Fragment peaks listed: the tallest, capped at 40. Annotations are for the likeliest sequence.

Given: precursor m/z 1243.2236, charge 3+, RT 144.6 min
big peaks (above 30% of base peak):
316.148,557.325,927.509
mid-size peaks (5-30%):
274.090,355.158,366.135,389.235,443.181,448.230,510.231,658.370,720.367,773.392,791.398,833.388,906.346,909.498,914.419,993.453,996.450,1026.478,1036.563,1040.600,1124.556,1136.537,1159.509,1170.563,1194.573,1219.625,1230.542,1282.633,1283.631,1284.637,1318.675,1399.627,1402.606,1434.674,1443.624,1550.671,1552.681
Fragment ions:
  389.235 y_3
  557.325 y_5
  658.370 y_6
  927.509 y_9
  1040.600 y_10
  1318.675 y_12
  510.231 b_5
  720.367 b_7
  791.398 b_8
  993.453 b_10
  1219.625 b_12
  909.498 y_9-H2O
  1552.681 y_29-NH3++
  773.392 b_8-H2O
  316.148 int(DLS)
Top hit: GHDLSPLASDILTNTS(+79.97)GSM(+15.99)DEGDDYLPATTPALEK
Probability: 0.30
Runners-up: GHDLSPLASDILTNTSGS(+79.97)M(+15.99)DEGDDYLPATTPALEK (0.25); GHDLSPLASDILTNT(+79.97)SGSM(+15.99)DEGDDYLPATTPALEK (0.15); GHDLSPLASDILTNTSGSM(+15.99)DEGDDY(+79.97)LPATTPALEK (0.10)
Localization is not certain.
Neutral mass: 3726.649 Da

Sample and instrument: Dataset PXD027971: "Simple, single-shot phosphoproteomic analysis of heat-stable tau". The study's record names Macaca mulatta and Rattus norvegicus. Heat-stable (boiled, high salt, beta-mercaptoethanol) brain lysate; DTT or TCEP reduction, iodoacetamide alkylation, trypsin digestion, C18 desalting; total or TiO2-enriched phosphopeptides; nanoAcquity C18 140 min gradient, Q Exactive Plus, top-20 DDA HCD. Sample conditions: material: dorsolateral prefrontal cortex; time: 25.3 years of age; age group: aged; extract: heat-stable fraction, TiO2 phosphopeptide enrichment. The digesting enzyme was trypsin.